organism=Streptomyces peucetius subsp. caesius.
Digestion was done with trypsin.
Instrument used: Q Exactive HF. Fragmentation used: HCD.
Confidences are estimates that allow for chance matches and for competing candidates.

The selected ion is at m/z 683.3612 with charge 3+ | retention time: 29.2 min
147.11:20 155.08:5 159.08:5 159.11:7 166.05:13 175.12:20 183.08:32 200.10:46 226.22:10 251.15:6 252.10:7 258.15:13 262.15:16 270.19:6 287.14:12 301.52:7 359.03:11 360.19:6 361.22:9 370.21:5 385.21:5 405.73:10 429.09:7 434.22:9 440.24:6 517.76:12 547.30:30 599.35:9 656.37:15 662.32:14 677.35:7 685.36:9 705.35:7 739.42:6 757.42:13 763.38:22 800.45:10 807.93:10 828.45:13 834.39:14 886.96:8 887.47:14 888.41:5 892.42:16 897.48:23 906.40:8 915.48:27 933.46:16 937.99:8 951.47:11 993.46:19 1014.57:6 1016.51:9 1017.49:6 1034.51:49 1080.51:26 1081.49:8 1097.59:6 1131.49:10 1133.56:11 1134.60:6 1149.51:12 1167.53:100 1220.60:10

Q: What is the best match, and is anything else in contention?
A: IRDTIGTASVTVERDGTEK
Reliability: very high

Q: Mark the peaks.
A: y9 at 1034.51, b9 at 915.48, b9-H2O at 897.48, y1 at 147.11, y8 at 933.46, b6 at 656.37, y7 at 834.39, b8 at 828.45, b7 at 757.42, y2-H2O at 258.15, y9²⁺ at 517.76, b18²⁺ at 951.47, y11 at 1220.60, b15²⁺ at 807.93, b8-H2O²⁺ at 405.73, y9-H2O at 1016.51, b5 at 599.35, y4 at 434.22, b17²⁺ at 886.96, y6 at 705.35, precursor-H2O³⁺ at 677.35, b11-H2O at 1097.59, y9-NH3 at 1017.49, b7-H2O at 739.42, b10 at 1014.57, b2 at 270.19, b3 at 385.21, b7-H2O²⁺ at 370.21